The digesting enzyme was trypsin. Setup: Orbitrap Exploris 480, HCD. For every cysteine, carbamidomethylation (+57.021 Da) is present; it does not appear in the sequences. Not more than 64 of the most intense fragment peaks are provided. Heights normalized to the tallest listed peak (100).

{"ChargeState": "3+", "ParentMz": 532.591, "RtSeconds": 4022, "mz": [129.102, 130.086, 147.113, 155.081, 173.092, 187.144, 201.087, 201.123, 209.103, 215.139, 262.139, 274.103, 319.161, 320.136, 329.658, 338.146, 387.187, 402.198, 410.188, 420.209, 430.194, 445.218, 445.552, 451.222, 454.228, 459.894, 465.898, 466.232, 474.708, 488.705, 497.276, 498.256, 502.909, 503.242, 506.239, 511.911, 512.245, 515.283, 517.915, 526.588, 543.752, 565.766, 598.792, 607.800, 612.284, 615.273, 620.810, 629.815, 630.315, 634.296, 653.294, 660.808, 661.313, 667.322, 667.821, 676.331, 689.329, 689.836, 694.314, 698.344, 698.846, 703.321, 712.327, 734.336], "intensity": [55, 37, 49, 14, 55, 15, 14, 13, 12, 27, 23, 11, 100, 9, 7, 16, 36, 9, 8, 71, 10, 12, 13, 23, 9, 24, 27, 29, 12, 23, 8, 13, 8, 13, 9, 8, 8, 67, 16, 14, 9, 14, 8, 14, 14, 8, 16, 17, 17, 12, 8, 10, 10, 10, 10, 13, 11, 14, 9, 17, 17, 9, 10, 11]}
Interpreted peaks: -
Ranked matches: not identified
Neutral mass: 1594.751 Da